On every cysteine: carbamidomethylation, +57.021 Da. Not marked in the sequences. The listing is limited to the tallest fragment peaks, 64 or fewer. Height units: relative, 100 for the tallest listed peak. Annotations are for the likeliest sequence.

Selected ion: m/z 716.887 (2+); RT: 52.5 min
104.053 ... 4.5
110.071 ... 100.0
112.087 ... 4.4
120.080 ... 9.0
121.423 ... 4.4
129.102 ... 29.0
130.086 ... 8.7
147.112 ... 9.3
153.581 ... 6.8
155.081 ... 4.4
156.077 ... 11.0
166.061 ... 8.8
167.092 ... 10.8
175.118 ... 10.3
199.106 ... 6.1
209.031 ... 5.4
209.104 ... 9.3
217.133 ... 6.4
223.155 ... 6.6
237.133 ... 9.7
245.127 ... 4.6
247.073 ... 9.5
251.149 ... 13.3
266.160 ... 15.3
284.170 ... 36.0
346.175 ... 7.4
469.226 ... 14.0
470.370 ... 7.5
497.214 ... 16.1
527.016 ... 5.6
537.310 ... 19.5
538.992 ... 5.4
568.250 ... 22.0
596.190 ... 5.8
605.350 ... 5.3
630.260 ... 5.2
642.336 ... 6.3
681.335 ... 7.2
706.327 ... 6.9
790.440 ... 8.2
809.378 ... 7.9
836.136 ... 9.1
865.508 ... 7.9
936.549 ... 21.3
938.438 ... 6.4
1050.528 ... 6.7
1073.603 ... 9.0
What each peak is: 147.112 [y_1+]; 284.170 [y_2+]; 865.508 [y_7+]; 936.549 [y_8+]; 1073.603 [y_9+]; 537.310 [y_9++]; 247.073 [b_2+]; 497.214 [b_4+]; 568.250 [b_5+]; 681.335 [b_6+]; 809.378 [b_7+]; 469.226 [b_8++]; 1050.528 [b_9+]; 129.102 [y_1-H2O+]; 130.086 [y_1-NH3+]; 266.160 [y_2-H2O+]; 223.155 [int. IH-CO]; 237.133 [int. VH]; 251.149 [int. IH]; 104.053 [imm. M]; 110.071 [imm. H]
Call: MDIHALQQIVHK
Estimated probability: 0.99
Lower-ranked matches: none in contention
Modified residues: none
Formula: C63H105N19O17S
Calculated monoisotopic mass: 1431.7657 Da
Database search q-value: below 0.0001
Source protein: Succinate dehydrogenase/fumarate reductase, flavoprotein subunit (sdhA or nadB, A0A0K2G833)
Location: 1-12
Observed mass: 1431.759 Da

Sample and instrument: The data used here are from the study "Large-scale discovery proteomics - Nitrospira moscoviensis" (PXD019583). Species of origin: Nitrospira moscoviensis. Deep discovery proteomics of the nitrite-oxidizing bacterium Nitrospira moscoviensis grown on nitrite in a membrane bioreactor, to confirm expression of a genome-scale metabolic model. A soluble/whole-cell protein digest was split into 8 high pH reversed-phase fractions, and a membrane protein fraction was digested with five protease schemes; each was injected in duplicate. Conditions of this sample: run type: fraction series; strain: M-1; genome: NZ_CP011801.1; material: cells; medium: NOB mineral salts medium with nitrite; setting: membrane bioreactor, steady state; extract: soluble protein fraction, high pH reversed-phase fractionated; fraction: high pH fraction 6. Proteins were digested with trypsin. The instrument used was Q Exactive.